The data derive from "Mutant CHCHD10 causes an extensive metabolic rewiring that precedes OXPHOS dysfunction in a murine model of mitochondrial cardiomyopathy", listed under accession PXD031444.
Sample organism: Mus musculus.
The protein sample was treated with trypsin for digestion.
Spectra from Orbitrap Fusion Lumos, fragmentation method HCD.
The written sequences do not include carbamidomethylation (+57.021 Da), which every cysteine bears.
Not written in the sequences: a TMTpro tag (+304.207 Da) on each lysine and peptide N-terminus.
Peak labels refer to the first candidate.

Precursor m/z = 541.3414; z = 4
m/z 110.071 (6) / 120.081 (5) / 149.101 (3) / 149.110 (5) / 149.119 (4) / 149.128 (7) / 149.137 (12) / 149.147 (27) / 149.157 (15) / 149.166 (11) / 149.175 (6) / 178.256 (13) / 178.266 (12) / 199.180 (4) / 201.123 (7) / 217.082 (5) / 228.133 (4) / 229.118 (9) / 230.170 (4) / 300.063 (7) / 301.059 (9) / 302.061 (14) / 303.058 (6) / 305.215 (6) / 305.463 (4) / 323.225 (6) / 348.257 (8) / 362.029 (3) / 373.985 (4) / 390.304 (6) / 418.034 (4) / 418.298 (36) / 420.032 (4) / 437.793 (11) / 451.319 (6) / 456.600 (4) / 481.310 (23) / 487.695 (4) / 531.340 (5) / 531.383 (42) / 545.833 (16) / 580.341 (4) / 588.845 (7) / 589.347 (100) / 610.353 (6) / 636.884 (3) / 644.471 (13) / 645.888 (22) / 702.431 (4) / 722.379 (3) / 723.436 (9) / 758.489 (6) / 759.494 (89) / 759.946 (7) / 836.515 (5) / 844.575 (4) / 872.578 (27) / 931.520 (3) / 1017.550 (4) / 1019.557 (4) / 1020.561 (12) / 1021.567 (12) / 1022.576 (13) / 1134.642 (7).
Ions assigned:
* 589.347 = y8^2+
* 759.494 = b4
* 531.383 = b2
* 418.298 = b1
* 872.578 = b5
* 481.310 = y6^2+
* 645.888 = y9^2+
* 545.833 = y7^2+
* 644.471 = b3
* 437.793 = y5^2+
* 229.118 = internal LD
* 201.123 = internal IS
* 759.946 = y11^2+
* 305.215 = tag ion
* 390.304 = a1
* 217.082 = internal SE
* 702.431 = y10^2+
* 580.341 = y8-H2O^2+
* 636.884 = y9-H2O^2+
Possible identities:
#1 IILDLISESPIKGR (0.99)
Mods: only the fixed ones | Calculated monoisotopic mass: 2161.3331 Da | Mass error: +1.6 ppm | Cleavages seen: 9 of 13 | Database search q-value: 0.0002 | Protein match: Heterogeneous nuclear ribonucleoprotein K (Hnrnpk, P61979) | Protein's organism: Mus musculus | Neutral mass: 2161.336 Da | Order not shown by the fragments: P10-R14